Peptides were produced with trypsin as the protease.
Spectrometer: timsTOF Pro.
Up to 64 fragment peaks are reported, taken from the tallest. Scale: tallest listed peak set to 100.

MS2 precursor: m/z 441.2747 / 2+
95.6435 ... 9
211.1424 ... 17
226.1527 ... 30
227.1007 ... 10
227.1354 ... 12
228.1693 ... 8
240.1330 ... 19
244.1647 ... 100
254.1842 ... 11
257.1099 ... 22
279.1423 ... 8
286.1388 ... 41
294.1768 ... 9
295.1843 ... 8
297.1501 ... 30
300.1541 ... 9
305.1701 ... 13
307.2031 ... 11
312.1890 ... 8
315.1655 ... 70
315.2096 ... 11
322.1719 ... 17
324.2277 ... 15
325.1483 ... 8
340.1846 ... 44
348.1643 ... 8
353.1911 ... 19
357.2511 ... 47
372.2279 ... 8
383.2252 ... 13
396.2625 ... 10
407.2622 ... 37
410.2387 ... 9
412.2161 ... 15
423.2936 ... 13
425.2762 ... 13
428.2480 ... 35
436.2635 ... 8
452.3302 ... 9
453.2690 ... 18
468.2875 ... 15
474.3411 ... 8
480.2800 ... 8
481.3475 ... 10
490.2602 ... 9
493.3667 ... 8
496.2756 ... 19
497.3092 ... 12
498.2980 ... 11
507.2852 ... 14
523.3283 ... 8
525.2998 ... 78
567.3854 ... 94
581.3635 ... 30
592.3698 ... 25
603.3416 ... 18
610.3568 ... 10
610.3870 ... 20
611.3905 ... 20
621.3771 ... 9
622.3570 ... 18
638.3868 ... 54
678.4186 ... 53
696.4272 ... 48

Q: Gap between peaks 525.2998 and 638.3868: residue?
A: A residue mass of 113.0841, that of leucine or isoleucine (L/I), matches the observed gap of 113.0870.

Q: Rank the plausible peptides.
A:
- GKEPLIPK, 90%

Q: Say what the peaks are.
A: 211.1424 int. PL | 226.1527 y2-18 | 227.1007 int. EP | 227.1354 y2-17 | 244.1647 y2 | 315.1655 b3 | 324.2277 int. PLI | 340.1846 int. EPL | 357.2511 y3 | 412.2161 b4 | 453.2690 int. EPLI | 497.3092 a5 | 507.2852 b5-18 | 525.2998 b5 | 567.3854 y5 | 610.3870 a6 | 638.3868 b6 | 678.4186 y6-18 | 696.4272 y6

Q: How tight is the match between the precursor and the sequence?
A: The calculated value is m/z 441.2764, and the resulting error is -3.8 ppm.